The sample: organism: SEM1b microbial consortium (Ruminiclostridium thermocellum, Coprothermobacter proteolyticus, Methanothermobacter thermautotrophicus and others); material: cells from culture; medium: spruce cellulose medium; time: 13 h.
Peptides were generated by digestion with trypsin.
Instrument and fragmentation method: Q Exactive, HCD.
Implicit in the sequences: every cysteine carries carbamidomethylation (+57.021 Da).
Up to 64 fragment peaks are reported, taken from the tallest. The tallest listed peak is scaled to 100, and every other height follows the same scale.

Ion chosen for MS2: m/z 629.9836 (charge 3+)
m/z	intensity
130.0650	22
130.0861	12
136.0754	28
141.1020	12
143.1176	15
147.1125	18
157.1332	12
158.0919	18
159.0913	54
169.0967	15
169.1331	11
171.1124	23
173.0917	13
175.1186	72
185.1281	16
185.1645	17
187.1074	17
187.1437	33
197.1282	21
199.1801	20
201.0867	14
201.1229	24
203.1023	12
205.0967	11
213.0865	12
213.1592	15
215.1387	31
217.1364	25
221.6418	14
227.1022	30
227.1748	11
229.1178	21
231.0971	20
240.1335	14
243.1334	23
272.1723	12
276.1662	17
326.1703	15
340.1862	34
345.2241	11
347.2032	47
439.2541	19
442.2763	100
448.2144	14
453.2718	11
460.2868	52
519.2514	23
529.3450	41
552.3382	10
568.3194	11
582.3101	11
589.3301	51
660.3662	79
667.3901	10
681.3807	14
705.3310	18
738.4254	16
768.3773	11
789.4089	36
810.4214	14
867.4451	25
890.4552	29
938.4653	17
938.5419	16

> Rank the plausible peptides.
{"VPEILEEGMTEAELATR": "secure, 99%"}

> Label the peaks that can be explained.
157.1332,internal LA-CO
158.0919,y1-NH3
169.1331,a2
173.0917,internal AT
175.1186,y1
185.1281,internal LA
197.1282,b2
199.1801,internal IL-CO
201.0867,internal EA
203.1023,internal TE-CO
213.0865,internal TE-H2O
215.1387,internal EI-CO
221.6418,y4-H2O^2+
227.1022,internal PE
227.1748,internal IL
231.0971,internal TE
243.1334,internal EI
276.1662,y2
326.1703,b3
340.1862,internal PEI
347.2032,y3
439.2541,b4
442.2763,y4-H2O
453.2718,internal PEIL
460.2868,y4
552.3382,b5
582.3101,internal PEILE
589.3301,y5
660.3662,y6
681.3807,b6
789.4089,y7
810.4214,b7
867.4451,b8
890.4552,y8